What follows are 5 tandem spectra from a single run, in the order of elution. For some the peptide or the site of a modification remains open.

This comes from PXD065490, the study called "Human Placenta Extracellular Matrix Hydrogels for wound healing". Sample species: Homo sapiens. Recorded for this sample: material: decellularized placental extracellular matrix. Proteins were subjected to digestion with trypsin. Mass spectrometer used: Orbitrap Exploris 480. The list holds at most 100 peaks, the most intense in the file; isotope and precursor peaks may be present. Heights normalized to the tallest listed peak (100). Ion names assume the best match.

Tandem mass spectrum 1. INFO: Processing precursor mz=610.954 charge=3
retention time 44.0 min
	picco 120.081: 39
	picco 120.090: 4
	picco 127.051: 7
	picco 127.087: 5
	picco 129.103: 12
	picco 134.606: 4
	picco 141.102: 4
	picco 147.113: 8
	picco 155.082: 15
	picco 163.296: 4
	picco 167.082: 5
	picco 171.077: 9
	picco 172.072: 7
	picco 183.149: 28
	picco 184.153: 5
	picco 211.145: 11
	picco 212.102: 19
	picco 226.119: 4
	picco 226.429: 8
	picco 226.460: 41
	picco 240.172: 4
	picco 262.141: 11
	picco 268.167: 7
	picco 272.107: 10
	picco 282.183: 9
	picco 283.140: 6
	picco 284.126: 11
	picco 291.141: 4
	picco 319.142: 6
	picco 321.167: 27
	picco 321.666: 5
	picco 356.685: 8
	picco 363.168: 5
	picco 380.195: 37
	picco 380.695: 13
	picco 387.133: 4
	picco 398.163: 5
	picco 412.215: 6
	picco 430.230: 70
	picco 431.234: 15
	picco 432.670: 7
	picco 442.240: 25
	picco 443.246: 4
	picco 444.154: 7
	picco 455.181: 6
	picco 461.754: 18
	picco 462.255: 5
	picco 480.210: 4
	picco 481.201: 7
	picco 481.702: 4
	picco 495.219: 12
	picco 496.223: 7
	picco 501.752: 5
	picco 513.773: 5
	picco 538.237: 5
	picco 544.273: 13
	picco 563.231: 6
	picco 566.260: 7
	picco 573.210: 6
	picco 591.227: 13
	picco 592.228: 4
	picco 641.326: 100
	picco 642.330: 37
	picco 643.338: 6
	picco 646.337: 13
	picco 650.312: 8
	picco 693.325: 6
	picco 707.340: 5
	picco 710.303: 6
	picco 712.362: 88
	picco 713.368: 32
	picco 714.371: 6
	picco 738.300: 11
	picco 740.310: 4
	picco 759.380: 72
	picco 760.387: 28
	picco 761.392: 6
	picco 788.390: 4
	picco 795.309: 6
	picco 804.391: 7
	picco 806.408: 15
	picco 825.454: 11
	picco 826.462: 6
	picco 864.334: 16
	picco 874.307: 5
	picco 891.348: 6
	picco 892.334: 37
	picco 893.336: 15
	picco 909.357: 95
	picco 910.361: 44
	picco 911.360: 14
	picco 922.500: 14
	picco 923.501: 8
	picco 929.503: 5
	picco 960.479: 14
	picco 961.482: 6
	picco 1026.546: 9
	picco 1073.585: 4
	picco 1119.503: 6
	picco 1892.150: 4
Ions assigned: 147.11 is y(1); 262.14 is y(2); 430.23 is y(4); 544.27 is y(5); 641.33 is y(6); 321.17 is y(6)^2+; 712.36 is y(7); 356.69 is y(7)^2+; 825.45 is y(8); 922.50 is y(9); 461.75 is y(9)^2+; 272.11 is b(2); 387.13 is b(3); 444.15 is b(4); 591.23 is b(5); 795.31 is b(7); 398.16 is b(7)^2+; 909.36 is b(8); 455.18 is b(8)^2+; 1119.50 is b(10); 129.10 is y(1)-18; 412.22 is y(4)-18; 573.21 is b(5)-18; 891.35 is b(8)-18; 892.33 is b(8)-17; 563.23 is a(5); 172.07 is internal-GN; 183.15 is internal-PL-28; 211.15 is internal-PL; 212.10 is internal-NP; 282.18 is internal-PLA; 283.14 is internal-APN; 284.13 is internal-PAD; 319.14 is internal-FGN; 380.20 is internal-APNP; 495.22 is internal-PNPAD; 120.08 is Imm-F; 184.15 is internal-PL-28 M+1; 321.67 is y(6)^2+ M+1; 431.23 is y(4) M+1; 462.26 is y(9)^2+ M+1; 496.22 is internal-PNPAD M+1; 592.23 is b(5) M+1; 642.33 is y(6) M+1; 643.34 is y(6) M+2; 713.37 is y(7) M+1; 714.37 is y(7) M+2; 826.46 is y(8) M+1; 893.34 is b(8)-17 M+1; 910.36 is b(8) M+1; 911.36 is b(8) M+2; 923.50 is y(9) M+1
Peptide call: C(+39.99)KDGFFGNPLAPNPADK - medium, 75%

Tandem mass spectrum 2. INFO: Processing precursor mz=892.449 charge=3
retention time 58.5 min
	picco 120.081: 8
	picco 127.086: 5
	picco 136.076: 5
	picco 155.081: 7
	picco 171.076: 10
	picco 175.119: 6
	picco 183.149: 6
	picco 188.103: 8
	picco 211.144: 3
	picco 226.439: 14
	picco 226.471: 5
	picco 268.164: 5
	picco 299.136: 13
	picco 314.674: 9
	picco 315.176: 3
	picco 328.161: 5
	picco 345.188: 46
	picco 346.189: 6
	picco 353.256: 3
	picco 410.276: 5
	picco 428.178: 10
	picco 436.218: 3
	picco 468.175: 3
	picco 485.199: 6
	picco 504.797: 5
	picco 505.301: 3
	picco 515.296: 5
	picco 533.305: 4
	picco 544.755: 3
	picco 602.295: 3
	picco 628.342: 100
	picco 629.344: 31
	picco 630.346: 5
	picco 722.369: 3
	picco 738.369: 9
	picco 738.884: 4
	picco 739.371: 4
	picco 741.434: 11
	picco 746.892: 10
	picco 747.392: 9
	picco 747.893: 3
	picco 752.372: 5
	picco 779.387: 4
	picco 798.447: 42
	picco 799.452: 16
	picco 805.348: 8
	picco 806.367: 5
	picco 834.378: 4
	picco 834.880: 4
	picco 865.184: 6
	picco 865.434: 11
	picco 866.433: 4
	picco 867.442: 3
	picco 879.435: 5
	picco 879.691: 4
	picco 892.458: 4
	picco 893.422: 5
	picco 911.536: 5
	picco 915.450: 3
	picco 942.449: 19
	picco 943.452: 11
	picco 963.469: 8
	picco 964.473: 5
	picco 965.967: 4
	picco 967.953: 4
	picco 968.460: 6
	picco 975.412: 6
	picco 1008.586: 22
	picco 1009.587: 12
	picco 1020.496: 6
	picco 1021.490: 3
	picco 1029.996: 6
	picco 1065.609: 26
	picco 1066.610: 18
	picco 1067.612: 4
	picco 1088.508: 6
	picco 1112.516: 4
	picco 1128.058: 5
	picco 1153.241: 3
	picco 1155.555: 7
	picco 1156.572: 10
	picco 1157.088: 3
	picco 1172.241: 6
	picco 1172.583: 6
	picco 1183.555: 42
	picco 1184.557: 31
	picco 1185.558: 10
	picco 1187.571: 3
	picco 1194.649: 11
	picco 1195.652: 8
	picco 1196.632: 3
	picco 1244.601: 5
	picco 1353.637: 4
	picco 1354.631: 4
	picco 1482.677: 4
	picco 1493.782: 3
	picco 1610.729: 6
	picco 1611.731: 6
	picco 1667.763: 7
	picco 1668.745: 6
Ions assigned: none
Peptide call: unknown

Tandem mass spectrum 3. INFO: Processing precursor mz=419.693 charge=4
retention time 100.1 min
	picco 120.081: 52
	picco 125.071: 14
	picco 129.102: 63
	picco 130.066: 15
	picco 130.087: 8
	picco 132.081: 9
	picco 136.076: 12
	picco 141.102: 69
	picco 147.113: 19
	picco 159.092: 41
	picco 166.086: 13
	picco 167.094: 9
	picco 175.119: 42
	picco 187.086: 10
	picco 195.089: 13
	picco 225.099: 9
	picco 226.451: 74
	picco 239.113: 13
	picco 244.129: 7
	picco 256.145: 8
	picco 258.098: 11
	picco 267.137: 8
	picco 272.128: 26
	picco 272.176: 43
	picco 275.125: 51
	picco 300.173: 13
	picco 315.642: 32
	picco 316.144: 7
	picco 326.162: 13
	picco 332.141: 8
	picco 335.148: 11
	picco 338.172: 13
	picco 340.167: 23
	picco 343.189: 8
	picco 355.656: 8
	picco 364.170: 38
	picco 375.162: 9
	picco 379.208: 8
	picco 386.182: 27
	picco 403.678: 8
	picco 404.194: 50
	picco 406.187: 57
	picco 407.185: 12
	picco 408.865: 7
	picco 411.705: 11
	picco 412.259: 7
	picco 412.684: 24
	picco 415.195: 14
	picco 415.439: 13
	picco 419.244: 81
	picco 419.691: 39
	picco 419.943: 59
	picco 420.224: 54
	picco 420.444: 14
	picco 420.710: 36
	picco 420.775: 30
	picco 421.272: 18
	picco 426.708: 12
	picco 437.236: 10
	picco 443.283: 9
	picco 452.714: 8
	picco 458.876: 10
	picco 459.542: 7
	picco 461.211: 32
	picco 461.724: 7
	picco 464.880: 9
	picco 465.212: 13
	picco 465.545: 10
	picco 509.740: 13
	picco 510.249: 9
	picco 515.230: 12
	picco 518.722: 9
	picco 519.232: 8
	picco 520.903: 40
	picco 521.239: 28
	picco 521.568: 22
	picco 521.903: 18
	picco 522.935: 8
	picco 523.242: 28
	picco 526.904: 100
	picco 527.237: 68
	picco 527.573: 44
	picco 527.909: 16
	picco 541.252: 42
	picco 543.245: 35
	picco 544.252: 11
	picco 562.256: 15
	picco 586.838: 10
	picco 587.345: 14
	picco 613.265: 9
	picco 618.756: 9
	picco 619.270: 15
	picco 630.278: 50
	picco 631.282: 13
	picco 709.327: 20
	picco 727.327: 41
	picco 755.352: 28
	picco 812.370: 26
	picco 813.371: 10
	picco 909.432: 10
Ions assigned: 175.12 is y(1); 335.15 is y(2); 406.19 is y(3); 543.25 is y(4); 272.13 is y(4)^2+; 630.28 is y(5); 315.64 is y(5)^2+; 412.68 is y(7)^2+; 618.76 is y(11)^2+; 464.88 is y(12)^3+; 526.90 is y(13)^3+; 426.71 is b(7)^2+; 909.43 is b(8); 375.16 is y(6)-18^2+; 403.68 is y(7)-18^2+; 515.23 is b(9)-17^2+; 256.15 is a(2); 415.20 is precursor-18^4+; 415.44 is precursor-17^4+; 419.69 is precursor^4+; 159.09 is Imm-W; 316.14 is y(5)^2+ M+1; 419.94 is precursor^4+ M+1; 465.21 is y(12)^3+ M+1; 465.55 is y(12)^3+ M+2; 527.24 is y(13)^3+ M+1; 527.57 is y(13)^3+ M+2; 527.91 is y(13)^3+ M+3; 544.25 is y(4) M+1; 631.28 is y(5) M+1
Peptide call: PWRPAEDGHSHAC(+57.02)R - high, 99%

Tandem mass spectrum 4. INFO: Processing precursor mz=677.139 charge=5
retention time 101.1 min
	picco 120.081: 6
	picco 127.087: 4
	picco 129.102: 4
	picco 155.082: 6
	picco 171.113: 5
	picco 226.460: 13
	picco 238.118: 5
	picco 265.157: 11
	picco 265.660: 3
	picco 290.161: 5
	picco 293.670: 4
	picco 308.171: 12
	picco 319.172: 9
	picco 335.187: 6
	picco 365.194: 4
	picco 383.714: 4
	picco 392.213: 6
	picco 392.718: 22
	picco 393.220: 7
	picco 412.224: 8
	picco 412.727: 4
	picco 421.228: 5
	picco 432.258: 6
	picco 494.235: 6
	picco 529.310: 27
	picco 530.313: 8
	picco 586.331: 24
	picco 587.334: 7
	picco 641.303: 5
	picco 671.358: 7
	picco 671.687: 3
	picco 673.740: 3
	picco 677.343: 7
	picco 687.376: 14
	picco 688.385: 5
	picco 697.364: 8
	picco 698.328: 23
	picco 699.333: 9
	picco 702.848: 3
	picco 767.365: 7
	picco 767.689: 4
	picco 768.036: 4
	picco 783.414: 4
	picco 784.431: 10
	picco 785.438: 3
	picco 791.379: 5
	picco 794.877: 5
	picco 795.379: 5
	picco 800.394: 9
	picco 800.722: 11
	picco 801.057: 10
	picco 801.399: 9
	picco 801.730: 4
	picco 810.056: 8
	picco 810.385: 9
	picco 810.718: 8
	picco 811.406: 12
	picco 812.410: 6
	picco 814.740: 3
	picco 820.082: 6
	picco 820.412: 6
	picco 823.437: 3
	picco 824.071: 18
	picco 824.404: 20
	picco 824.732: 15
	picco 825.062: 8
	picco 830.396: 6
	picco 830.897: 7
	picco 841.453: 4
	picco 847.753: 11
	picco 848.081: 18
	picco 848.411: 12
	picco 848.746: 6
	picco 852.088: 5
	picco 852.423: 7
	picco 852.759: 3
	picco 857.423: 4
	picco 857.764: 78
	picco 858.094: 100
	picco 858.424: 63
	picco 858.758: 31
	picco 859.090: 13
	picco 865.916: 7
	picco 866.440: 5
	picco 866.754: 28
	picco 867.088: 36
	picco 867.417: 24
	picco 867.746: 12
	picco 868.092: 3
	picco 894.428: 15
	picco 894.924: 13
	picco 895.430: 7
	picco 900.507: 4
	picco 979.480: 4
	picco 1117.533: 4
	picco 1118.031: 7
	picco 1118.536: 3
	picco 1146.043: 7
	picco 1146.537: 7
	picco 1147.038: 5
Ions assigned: 319.17 is y(3); 432.26 is y(4); 529.31 is y(5); 265.16 is y(5)^2+; 586.33 is y(6); 293.67 is y(6)^2+; 687.38 is y(7); 784.43 is y(8); 392.72 is y(8)^2+; 841.45 is y(9); 421.23 is y(9)^2+; 820.08 is y(27)^3+; 857.76 is y(28)^3+; 171.11 is b(2); 308.17 is b(3); 365.19 is b(4); 494.24 is b(5); 641.30 is b(6); 698.33 is b(7); 811.41 is b(8); 800.39 is b(25)^3+; 824.07 is b(26)^3+; 847.75 is b(27)^3+; 866.75 is b(28)^3+; 335.19 is y(7)-18^2+; 383.71 is y(8)-18^2+; 823.44 is y(9)-18; 412.22 is y(9)-18^2+; 290.16 is b(3)-18; 783.41 is a(8); 673.74 is precursor-17^5+; 127.09 is internal-GP-28; 155.08 is internal-GP; 120.08 is Imm-F; 265.66 is y(5)^2+ M+1; 393.22 is y(8)^2+ M+1; 412.73 is y(9)-18^2+ M+1; 530.31 is y(5) M+1; 587.33 is y(6) M+1; 688.39 is y(7) M+1; 699.33 is b(7) M+1; 785.44 is y(8) M+1; 800.72 is b(25)^3+ M+1; 801.06 is b(25)^3+ M+2; 812.41 is b(8) M+1; 820.41 is y(27)^3+ M+1; 824.40 is b(26)^3+ M+1; 824.73 is b(26)^3+ M+2; 825.06 is b(26)^3+ M+3; 848.08 is b(27)^3+ M+1; 848.41 is b(27)^3+ M+2; 848.75 is b(27)^3+ M+3; 858.09 is y(28)^3+ M+1; 858.42 is y(28)^3+ M+2; 858.76 is y(28)^3+ M+3; 867.09 is b(28)^3+ M+1; 867.42 is b(28)^3+ M+2; 867.75 is b(28)^3+ M+3
Peptide call: GLHGEFGLP(+15.99)GPAGPRGERGPP(+15.99)GESGAAGPTGPIGSR - low, 50%

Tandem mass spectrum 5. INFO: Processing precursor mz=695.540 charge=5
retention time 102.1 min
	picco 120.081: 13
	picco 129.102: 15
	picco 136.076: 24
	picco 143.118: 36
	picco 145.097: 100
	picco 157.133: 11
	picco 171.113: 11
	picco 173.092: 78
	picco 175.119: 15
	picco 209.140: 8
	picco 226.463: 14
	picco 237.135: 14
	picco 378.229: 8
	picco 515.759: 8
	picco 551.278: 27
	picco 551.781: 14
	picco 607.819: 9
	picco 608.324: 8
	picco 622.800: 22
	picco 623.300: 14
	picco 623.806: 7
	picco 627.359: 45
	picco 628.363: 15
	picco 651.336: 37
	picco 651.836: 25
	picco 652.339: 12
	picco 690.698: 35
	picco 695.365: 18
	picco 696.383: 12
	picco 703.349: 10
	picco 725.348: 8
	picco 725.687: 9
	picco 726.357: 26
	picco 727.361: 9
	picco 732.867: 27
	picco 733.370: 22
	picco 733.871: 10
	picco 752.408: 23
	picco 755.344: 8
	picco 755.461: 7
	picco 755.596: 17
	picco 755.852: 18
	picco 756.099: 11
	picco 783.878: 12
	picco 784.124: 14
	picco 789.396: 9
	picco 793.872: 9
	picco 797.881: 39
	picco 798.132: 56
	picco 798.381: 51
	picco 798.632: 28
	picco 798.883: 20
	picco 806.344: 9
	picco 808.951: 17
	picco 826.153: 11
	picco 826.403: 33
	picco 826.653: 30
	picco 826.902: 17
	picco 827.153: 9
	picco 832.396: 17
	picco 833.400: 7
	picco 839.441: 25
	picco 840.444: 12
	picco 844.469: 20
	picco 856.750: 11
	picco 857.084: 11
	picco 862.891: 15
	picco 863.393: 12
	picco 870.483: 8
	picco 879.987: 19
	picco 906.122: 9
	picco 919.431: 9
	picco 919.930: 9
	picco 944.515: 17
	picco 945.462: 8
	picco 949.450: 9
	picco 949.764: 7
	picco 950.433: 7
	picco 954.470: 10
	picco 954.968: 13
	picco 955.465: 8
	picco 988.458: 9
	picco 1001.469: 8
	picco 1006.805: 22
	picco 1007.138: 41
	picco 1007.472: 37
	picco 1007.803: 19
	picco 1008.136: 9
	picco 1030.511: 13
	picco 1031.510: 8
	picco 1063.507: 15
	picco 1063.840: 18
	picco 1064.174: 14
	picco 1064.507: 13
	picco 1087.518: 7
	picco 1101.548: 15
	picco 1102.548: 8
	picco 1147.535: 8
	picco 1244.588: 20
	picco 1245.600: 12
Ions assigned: 175.12 is y(1); 627.36 is y(5); 755.46 is y(6); 378.23 is y(6)^2+; 870.48 is y(7); 1030.51 is y(8); 515.76 is y(8)^2+; 1101.55 is y(9); 551.28 is y(9)^2+; 607.82 is y(10)^2+; 651.34 is y(11)^2+; 732.87 is y(12)^2+; 954.47 is y(16)^2+; 1087.52 is y(18)^2+; 725.35 is y(18)^3+; 856.75 is y(21)^3+; 949.45 is y(23)^3+; 1006.81 is y(25)^3+; 1063.51 is y(27)^3+; 173.09 is b(2); 783.88 is b(14)^2+; 949.76 is b(25)^3+; 945.46 is y(16)-18^2+; 145.10 is a(2); 143.12 is internal-IG-28; 171.11 is internal-IG; 120.08 is Imm-F; 136.08 is Imm-Y; 551.78 is y(9)^2+ M+1; 608.32 is y(10)^2+ M+1; 628.36 is y(5) M+1; 651.84 is y(11)^2+ M+1; 652.34 is y(11)^2+ M+2; 725.69 is y(18)^3+ M+1; 733.37 is y(12)^2+ M+1; 733.87 is y(12)^2+ M+2; 857.08 is y(21)^3+ M+1; 954.97 is y(16)^2+ M+1; 955.47 is y(16)^2+ M+2; 1007.14 is y(25)^3+ M+1; 1007.47 is y(25)^3+ M+2; 1007.80 is y(25)^3+ M+3; 1031.51 is y(8) M+1; 1063.84 is y(27)^3+ M+1; 1064.17 is y(27)^3+ M+2; 1064.51 is y(27)^3+ M+3; 1102.55 is y(9) M+1
Peptide call: TAIGIGDMFHEKHESENLYSIAC(+57.02)DKPQQVR - high, 99%